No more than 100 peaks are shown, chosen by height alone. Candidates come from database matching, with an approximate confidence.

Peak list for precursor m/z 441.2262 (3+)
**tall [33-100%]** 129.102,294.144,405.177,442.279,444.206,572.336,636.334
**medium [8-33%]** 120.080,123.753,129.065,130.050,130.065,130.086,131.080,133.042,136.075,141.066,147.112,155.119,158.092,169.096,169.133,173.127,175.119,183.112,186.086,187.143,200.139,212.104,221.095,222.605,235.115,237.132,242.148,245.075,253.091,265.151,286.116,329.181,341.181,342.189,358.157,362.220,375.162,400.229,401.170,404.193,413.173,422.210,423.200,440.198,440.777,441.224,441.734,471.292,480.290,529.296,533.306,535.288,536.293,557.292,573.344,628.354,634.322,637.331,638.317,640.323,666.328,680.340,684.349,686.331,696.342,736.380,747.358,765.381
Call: AKEDIETLQM(ox)K
Confidence in the match: near certain, 99%
Not ruled out: none in contention
Mods: oxidation on M10 | Molecular formula: C55H96N14O21S | Calculated monoisotopic mass: 1320.6595 Da | Precursor mass error: -2.1 ppm | Share of listed intensity explained: 48% | Species: Caenorhabditis elegans | Observed mass: 1320.657 Da | Residues the ladder does not order: A1-K2
What each peak is:
129.102  y1-H2O
444.206  b4
636.334  y5
294.144  y2
405.177  y3-NH3
572.336  y5-CH4SO
557.292  b5
404.193  y3-H2O
535.288  y4
147.112  y1
200.139  b2
183.112  b2-NH3
471.292  y4-CH4SO
422.210  y3
529.296  a5
686.331  b6
573.344  y5-CH4SO isotope
130.086  y1-NH3
765.381  y6
222.605  b4++
747.358  y6-H2O
536.293  y4 isotope
329.181  b3
441.224  precursor+++
358.157  EDI internal

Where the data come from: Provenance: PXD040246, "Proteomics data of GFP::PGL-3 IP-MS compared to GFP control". organism=Caenorhabditis elegans. Sample conditions: material: embryos; treatment: heat stress (26 °C); extract: GFP-Trap immunoprecipitation. Protease: trypsin. Fragmentation by HCD; spectra measured on Orbitrap Exploris 480.